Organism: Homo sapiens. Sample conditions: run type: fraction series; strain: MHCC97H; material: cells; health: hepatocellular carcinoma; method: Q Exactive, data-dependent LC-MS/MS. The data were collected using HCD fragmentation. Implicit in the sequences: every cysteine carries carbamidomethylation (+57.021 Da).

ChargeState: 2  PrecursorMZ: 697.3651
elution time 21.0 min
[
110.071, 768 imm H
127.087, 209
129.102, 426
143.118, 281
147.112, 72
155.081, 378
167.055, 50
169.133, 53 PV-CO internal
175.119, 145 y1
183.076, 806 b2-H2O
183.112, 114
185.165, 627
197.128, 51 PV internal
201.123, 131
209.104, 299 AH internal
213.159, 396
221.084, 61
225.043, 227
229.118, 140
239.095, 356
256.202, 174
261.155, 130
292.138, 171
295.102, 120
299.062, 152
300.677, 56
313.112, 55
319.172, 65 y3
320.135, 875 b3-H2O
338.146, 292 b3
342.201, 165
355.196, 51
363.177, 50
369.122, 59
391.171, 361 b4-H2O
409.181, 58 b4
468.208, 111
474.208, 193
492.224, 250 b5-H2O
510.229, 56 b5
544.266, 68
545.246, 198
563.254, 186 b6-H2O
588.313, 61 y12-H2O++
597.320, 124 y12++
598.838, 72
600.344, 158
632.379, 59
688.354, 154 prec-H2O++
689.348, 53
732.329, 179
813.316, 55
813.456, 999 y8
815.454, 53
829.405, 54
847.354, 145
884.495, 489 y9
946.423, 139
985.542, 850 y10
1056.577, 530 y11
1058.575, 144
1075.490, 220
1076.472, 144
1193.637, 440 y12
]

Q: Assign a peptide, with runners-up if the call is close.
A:
1. (ac)-SAHATAPVNIAGSR: 99%

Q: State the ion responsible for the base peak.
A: Ion y8 is the peak at m/z 813.456: the last 8 residues (PVNIAGSR), charge 1+.